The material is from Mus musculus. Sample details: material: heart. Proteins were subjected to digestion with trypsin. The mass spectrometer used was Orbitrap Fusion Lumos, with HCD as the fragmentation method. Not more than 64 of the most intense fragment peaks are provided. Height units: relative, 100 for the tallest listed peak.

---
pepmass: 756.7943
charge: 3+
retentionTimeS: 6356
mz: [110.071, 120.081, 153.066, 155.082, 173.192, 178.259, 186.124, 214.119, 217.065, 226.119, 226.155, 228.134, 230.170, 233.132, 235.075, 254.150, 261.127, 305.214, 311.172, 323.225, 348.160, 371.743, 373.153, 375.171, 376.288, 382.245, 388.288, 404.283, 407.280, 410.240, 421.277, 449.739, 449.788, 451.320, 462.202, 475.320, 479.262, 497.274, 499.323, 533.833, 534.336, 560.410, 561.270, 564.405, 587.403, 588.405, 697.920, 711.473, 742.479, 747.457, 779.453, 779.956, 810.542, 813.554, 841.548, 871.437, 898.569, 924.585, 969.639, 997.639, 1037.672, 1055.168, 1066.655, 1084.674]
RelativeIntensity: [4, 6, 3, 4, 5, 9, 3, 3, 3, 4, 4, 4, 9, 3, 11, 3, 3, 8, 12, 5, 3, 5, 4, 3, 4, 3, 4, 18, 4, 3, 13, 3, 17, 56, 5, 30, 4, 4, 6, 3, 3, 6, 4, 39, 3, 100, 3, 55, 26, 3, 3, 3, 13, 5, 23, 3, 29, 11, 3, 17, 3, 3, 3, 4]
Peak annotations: immonium F at 120.08, int. PG at 155.08, int. NV-28 at 186.12, int. NV at 214.12, int. SM(+15.99)-18 at 217.07, int. LN at 228.13, int. M(+15.99)L-28 at 233.13, int. SM(+15.99) at 235.08, int. PGV at 254.15, int. M(+15.99)L at 261.13, intact tag at 305.21, int. PGVG at 311.17, int. SM(+15.99)L at 348.16, int. M(+15.99)LN at 375.17, a1 at 376.29, b1 at 404.28, int. PGVGV at 410.24, y1 at 451.32, int. SM(+15.99)LN at 462.20, b2 at 475.32, int. PGVGVS at 497.27, a3 at 560.41, y2 at 564.41, b3 at 588.41, y3 at 711.47, b5 at 742.48, y4 at 810.54, a6 at 813.55, b6 at 841.55, b7 at 898.57, y5 at 924.59, a8 at 969.64, b8 at 997.64, y6 at 1037.67, b9-18 at 1066.66, b9 at 1084.67
Peptide matches: {"(+304.21)-VALPGVGVSM(+15.99)LNVFLK(+304.21)": "99%"}
PTMs: a TMTpro tag on the N-terminus, oxidation on M10 and a TMTpro tag on K16
Formula: C93[13C]14H180N20[15N]4O26S
Calculated monoisotopic mass: 2267.3572 Da
Precursor mass error: +1.7 ppm
Intensity explained: 80%
Cleavages seen: 14 of 15
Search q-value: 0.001
From protein: Cytochrome c oxidase subunit 6A1, mitochondrial (Cox6a1, P43024)
Residues: 47-62
Species: Mus musculus
Measured neutral mass: 2267.361 Da
Cleavage: one end was not made by the enzyme
Stretches of unproven order: P4-G5